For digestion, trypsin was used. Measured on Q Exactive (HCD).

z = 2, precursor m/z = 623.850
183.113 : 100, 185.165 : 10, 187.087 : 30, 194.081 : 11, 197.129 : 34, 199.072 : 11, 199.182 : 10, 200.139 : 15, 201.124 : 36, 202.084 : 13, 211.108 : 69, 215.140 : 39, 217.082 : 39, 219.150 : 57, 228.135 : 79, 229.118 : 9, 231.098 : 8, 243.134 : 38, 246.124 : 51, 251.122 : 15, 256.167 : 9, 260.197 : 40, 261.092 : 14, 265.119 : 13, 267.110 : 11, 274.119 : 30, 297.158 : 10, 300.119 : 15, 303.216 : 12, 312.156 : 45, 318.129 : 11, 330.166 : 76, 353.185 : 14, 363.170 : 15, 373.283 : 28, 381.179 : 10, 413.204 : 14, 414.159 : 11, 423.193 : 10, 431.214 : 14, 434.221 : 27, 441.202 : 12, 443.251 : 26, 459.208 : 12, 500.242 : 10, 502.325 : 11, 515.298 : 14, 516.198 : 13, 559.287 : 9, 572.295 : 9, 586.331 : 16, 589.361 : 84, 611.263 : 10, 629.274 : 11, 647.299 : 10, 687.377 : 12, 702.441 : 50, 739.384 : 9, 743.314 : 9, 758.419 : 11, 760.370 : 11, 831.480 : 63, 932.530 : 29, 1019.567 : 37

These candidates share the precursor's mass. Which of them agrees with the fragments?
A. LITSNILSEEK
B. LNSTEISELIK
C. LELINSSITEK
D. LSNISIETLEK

(B)
Number of matched b and y ions: 0 for A, 9 for B, 1 for C and 2 for D.

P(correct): 99%
Interpreted peaks: 589.361 -> y5 | 228.135 -> b2 | 330.166 -> int. EIS | 211.108 -> b2-NH3 | 831.480 -> y7 | 702.441 -> y6 | 312.156 -> int. EIS-H2O | 260.197 -> y2 | 1019.567 -> y9 | 932.530 -> y8 | 373.283 -> y3 | 443.251 -> int. ISEL | 200.139 -> a2 | 300.119 -> int. STE-H2O | 431.214 -> int. STEI | 459.208 -> int. EISE | 318.129 -> int. STE | 502.325 -> y4 | 297.158 -> b3-H2O